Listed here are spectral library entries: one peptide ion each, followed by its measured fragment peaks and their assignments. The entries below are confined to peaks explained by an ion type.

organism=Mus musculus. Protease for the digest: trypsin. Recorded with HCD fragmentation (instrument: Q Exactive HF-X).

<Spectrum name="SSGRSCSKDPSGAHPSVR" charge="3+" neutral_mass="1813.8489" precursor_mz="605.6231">
<mass_to_charge>157.098 175.119 185.093 242.115 298.170 313.150 361.218 362.200 388.196 454.242 458.272 511.755 595.333 599.621 599.953 679.297 723.389 792.410 793.358 810.422 890.389 907.475 1022.504 1220.534</mass_to_charge>
<i>5 19 7 5 14 7 3 13 4 100 91 6 31 7 12 15 26 4 9 26 5 20 4 3</i>
<ann>"PS-CO internal" "y1" "PS internal" "PSG internal" "y5++" "PSGA internal" "y3" "y7++" "b4" "y9++" "y4" "y10++" "y5" "p-H2O+++" "p-NH3+++" "b14++" "y7" "y8-H2O" "b8" "y8" "b9-H2O" "y9" "y10" "b13"</ann>
</Spectrum>
P(correct): 0.99

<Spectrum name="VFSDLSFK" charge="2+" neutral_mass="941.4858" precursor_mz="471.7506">
<mass_to_charge>72.081 86.097 120.081 219.149 381.212 494.293 696.358 843.422</mass_to_charge>
<i>100 61 33 15 5 4 9 4</i>
<ann>"imm V" "imm L/I" "imm F" "a2" "y3" "y4" "y6" "y7"</ann>
</Spectrum>
P(correct): 0.98